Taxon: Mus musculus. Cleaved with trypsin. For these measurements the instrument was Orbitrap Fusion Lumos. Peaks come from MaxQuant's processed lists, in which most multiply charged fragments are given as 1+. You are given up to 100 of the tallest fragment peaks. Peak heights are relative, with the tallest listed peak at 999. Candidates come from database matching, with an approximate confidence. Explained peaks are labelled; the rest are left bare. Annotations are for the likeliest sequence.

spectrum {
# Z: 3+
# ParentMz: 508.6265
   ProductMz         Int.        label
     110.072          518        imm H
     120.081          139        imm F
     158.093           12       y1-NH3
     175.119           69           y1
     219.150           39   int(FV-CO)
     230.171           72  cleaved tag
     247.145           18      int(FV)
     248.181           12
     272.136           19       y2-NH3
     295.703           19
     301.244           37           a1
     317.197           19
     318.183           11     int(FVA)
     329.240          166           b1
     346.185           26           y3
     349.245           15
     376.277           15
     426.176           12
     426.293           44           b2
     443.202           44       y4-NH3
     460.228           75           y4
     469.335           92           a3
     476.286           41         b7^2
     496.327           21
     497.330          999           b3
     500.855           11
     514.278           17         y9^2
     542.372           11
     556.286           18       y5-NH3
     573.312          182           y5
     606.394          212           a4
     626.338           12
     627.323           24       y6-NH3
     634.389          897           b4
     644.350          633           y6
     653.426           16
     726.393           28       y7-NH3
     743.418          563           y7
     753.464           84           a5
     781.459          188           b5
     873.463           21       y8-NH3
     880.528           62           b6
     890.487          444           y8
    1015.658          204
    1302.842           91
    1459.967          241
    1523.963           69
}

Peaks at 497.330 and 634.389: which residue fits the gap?
The gap comes to 137.059. The residue that fits is histidine (H), residue mass 137.059.

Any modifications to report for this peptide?
Yes. Present: a TMT 6/10/11-plex tag on the N-terminus.

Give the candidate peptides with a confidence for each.
(+229.16)-VPAHFVALNGNR [0.99]

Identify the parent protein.
Complement C2 (C2, P21180), residues 622 to 633; it is shared, with other genes numbering 1.